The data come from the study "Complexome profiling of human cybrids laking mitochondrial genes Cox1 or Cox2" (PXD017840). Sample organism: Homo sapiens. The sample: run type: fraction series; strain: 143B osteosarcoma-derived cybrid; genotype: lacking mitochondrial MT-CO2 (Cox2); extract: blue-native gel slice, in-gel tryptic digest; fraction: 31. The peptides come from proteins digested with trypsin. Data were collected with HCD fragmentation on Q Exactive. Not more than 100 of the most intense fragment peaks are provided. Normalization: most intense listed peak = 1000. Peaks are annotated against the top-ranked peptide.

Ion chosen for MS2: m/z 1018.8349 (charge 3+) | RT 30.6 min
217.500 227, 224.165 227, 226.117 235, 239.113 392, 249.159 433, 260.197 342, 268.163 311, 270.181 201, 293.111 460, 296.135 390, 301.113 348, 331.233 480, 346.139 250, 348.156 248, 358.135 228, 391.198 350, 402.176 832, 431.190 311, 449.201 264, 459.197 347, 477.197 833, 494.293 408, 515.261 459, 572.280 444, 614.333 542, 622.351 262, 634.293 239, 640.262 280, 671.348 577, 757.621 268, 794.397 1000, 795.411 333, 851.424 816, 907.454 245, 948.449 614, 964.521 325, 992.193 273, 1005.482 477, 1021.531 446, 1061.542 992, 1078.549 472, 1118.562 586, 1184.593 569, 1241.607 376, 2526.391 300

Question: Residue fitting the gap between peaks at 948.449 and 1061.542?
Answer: Observed 113.093, residue mass 113.084, matched to leucine or isoleucine (L/I).

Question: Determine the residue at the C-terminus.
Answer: K, that is, lysine.

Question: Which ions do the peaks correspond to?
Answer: 260.20: y2 +LK, 331.23: y3 +A, 494.29: y4 +Y, 622.35: y5 +Q, 794.40: y6 +D[Carbamidomethyl], 851.42: y7 +G, 964.52: y8 +L, 1078.55: y9 +N, 1241.61: y10 +Y, 239.11: b2 +TH, 402.18: b3 +Y, 515.26: b4 +I, 614.33: b5 +V, 671.35: b6 +G, 948.45: b8 +YN, 1061.54: b9 +L, 907.45: b15++, 270.18: internal IVG, 293.11: internal YE, 301.11: internal D[Carbamidomethyl]Q, 348.16: internal PSY, 358.14: internal GD[Carbamidomethyl]Q, 391.20: internal YNL, 477.20: internal PSYE, 640.26: internal PSYEY

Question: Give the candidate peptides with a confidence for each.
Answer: THYIVGYNLPSYEYLYNLGD[Carbamidomethyl]QYALK
Probability: 0.85

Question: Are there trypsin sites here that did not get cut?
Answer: None present.

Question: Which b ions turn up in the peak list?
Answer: b2, b3, b4, b5, b6, b8, b9 and b15.